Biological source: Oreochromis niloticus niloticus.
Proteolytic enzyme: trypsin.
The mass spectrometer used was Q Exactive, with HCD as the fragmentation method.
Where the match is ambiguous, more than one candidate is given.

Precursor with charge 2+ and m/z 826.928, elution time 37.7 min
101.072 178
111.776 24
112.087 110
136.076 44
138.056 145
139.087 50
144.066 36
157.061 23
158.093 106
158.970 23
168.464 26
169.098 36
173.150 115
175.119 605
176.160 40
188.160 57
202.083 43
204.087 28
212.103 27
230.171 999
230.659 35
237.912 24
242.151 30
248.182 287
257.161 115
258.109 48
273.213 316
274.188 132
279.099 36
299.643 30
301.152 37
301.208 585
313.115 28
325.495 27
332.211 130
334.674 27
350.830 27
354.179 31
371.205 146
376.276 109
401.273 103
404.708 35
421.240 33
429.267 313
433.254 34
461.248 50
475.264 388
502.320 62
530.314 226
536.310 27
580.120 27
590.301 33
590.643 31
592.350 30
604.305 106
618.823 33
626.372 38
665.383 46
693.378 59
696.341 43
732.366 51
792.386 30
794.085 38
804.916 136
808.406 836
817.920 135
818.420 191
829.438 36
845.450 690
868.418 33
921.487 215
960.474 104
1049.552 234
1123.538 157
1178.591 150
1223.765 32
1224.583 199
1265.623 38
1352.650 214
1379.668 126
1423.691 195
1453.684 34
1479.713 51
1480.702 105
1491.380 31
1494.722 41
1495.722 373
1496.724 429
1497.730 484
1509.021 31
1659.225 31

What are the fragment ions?
175.119: y_1; 274.188: y_2; 475.264: y_4; 604.305: y_5; 732.366: y_6; 845.450: y_7; 960.474: y_8; 1123.538: y_9; 1224.583: y_10; 1352.650: y_11; 301.208: b_1; 429.267: b_2; 530.314: b_3; 693.378: b_4; 808.406: b_5; 921.487: b_6; 1049.552: b_7; 1178.591: b_8; 1265.623: b_9; 1379.668: b_10; 158.093: y_1-NH3; 257.161: y_2-NH3; 371.205: y_3-NH3; 273.213: a_1; 401.273: a_2; 502.320: a_3; 665.383: a_4; 817.920: parent-H2O++; 818.420: parent-NH3++; 202.083: int. SN; 242.151: int. LQ; 258.109: int. QE; 279.099: int. YD; 301.152: int. SNV; 101.072: Q immonium; 112.087: R-NH3 immonium; 136.076: Y immonium; 230.171: tag ion

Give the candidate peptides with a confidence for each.
(+229.16)-AQTYDLQESNVR
Conf.: 99%
Not ruled out: none

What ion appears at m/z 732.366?
The ion y_6 accounts for m/z 732.366: the last 6 residues (QESNVR), charge 1+.